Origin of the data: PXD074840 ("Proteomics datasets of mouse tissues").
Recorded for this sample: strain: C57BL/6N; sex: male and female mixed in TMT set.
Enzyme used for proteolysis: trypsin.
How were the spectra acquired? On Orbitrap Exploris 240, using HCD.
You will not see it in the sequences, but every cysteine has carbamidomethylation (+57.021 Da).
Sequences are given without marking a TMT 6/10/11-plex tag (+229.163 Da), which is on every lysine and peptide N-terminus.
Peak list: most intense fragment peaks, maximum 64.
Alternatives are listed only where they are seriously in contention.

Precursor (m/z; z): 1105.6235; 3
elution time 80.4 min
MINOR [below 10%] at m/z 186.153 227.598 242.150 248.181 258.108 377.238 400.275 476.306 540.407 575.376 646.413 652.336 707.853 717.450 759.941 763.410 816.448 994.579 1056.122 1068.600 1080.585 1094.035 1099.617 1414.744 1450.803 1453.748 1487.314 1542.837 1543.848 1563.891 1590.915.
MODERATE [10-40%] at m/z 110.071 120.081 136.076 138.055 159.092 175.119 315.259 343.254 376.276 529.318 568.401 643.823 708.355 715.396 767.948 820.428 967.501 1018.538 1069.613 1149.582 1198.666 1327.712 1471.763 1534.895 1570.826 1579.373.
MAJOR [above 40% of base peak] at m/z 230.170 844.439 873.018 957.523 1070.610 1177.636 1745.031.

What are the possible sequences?
IGEWELIQESGVPLKPLFGPGYTGIR, almost certain

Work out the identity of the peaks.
[(120.08, "Imm-F"), (136.08, "Imm-Y"), (159.09, "Imm-W"), (175.12, "y1+"), (230.17, "tag ion"), (242.15, "internal IQ"), (258.11, "internal QE"), (315.26, "a1+"), (343.25, "b1+"), (400.28, "b2+"), (529.32, "b3+"), (568.40, "internal PLK"), (715.40, "b4+"), (763.41, "y7+"), (767.95, "y12++"), (816.45, "a5+"), (820.43, "y8+"), (844.44, "b5+"), (873.02, "y14++"), (957.52, "b6+"), (967.50, "y9+"), (994.58, "y17++"), (1069.61, "b15++"), (1070.61, "b7+"), (1080.59, "y10+"), (1099.62, "p-H2O+++"), (1177.64, "y11+"), (1198.67, "b8+"), (1327.71, "b9+"), (1414.74, "b10+"), (1453.75, "b11-H2O+"), (1471.76, "b11+"), (1534.90, "y12+"), (1542.84, "a12+"), (1543.85, "a12+ iso1"), (1570.83, "b12+"), (1745.03, "y14+")]

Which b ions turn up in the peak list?
b1, b2, b3, b4, b5, b6, b7, b8, b9, b10, b11, b12 and b15.